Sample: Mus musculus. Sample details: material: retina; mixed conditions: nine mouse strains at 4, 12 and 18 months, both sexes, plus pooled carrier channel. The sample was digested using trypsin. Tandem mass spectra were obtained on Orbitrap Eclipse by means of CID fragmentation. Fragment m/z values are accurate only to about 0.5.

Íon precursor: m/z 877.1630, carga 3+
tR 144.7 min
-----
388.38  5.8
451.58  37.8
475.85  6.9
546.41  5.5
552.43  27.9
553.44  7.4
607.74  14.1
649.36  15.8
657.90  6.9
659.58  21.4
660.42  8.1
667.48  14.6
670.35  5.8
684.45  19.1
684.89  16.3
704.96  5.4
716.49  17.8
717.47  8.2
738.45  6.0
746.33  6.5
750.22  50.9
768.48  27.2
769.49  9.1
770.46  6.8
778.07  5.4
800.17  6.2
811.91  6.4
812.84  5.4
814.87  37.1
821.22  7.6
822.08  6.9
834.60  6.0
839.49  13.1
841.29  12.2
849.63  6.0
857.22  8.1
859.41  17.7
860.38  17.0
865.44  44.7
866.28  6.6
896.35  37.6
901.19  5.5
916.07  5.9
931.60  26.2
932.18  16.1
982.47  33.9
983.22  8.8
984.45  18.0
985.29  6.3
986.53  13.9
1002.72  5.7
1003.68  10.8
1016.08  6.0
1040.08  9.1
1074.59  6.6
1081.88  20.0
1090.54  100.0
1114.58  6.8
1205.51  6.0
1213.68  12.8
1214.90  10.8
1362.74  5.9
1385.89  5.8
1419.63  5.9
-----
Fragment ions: 451.58 y1 +K[TMTpro], 552.43 y2 +T, 667.48 y3 +D, 768.48 y4 +T, 839.49 y5 +A, 1002.72 y6 +Y, 546.41 b3 +[TMTpro]-GLA, 659.58 b4 +L, 716.49 b5 +G, 1213.68 b10, 607.74 b10^2+, 657.90 b11^2+ +T, 1385.89 b12 +A, 750.22 b13^2+ +L, 814.87 b14^2+ +E, 896.35 b15^2+ +Y, 931.60 b16^2+ +A, 982.47 b17^2+ +T, 1090.54 b19^2+ +DT, 684.45 b12-18^2+, 553.44 y2 iso1, 660.42 b4 iso1, 717.47 b5 iso1, 769.49 y4 iso1
Ranked matches:
1. [TMTpro]-GLALGPGPFVTALEYATDTK[TMTpro]	99%
Modified residues: a TMTpro tag on the N-terminus and a TMTpro tag on K20; Error: +0.4 ppm; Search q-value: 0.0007; Specificity: one end was not made by the enzyme